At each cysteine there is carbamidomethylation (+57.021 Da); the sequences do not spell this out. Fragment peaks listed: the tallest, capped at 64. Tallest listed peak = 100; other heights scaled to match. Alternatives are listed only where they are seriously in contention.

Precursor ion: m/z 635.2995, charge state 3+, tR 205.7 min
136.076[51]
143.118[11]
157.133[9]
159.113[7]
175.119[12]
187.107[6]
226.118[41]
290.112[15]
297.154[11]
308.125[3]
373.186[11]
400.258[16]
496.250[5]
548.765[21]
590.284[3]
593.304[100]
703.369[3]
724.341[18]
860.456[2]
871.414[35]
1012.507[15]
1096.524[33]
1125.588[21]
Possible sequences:
* GSYAGAMGLPQFMPSSFR, fairly confident, 90%
Molecular formula: C85H126N22O24S2
Theoretical neutral mass: 1902.8757 Da
Precursor error: +0.5 ppm
Intensity explained: 79%
Bonds covered: 7 of 17
Protein match: Membrane-bound lytic murein transglycosylase B (mltB, Q88DM0)
Organism: Pseudomonas putida
Neutral mass: 1902.877 Da
Marked peaks: y1 (175.119); y4 (496.250); y5 (593.304); y5²⁺ (297.154); y6 (724.341); y7 (871.414); y9 (1096.524); y9²⁺ (548.765); b3 (308.125); b3-H2O (290.112); PQ internal (226.118); PQF internal (373.186); Imm-Y (136.076)

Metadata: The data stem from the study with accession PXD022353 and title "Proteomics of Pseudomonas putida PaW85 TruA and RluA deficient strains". The sample was sourced from Pseudomonas putida KT2440. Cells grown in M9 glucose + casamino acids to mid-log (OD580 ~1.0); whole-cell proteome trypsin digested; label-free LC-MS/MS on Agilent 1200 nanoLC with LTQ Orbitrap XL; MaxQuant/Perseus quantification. Sample conditions: strain: PaW85 (KT2440 isogenic); material: whole cells; genotype: wild type; medium: M9 glucose + casamino acids; time: mid-log phase. The proteins were cleaved with trypsin. For these measurements the instrument was LTQ Orbitrap XL.